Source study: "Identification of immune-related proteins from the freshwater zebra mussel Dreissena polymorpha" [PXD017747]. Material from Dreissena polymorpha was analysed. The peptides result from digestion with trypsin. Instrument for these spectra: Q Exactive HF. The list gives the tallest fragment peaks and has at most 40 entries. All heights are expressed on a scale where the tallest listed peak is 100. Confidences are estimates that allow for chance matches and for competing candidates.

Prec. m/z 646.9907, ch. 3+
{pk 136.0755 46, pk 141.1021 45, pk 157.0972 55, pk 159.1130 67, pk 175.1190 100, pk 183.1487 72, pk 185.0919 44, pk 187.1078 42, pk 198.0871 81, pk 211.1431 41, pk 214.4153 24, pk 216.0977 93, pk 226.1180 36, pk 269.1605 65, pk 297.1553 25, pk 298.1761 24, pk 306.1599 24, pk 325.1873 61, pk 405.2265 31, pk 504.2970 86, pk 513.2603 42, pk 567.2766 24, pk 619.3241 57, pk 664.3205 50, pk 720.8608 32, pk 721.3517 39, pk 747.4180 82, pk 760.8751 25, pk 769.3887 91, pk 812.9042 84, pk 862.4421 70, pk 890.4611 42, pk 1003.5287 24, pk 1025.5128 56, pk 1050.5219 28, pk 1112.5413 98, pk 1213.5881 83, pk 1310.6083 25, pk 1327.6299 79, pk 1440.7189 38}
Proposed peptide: AGSVSPLNTSYDKDVVMR, probability 99%
Mods: none; Molecular formula: C82H135N23O29S; Theoretical neutral mass: 1937.9517 Da; Precursor error: -0.7 ppm; Intensity explained: 85%; Bonds covered: 15 of 17; Protein: Ankyrin (DPMN_032706, A0A9D4RKC4); Taxon: Dreissena polymorpha; Observed mass: 1937.950 Da
What each peak is:
mz,ion
136.0755,Y immonium
157.0972,int SP-CO
159.1130,int SV-CO
175.1190,y1
183.1487,int PL-CO
185.0919,int SP
187.1078,int SV
198.0871,b3-H2O
211.1431,int PL
216.0977,b3
297.1553,b4-H2O
298.1761,int SPL
306.1599,y2
325.1873,int PLN
405.2265,y3
504.2970,y4
513.2603,y8^2+
619.3241,y5
664.3205,y11^2+
720.8608,y12^2+
747.4180,y6
760.8751,y13-NH3^2+
769.3887,y13^2+
812.9042,y14^2+
862.4421,y7
1025.5128,y8
1112.5413,y9
1213.5881,y10
1310.6083,y11-NH3
1327.6299,y11
1440.7189,y12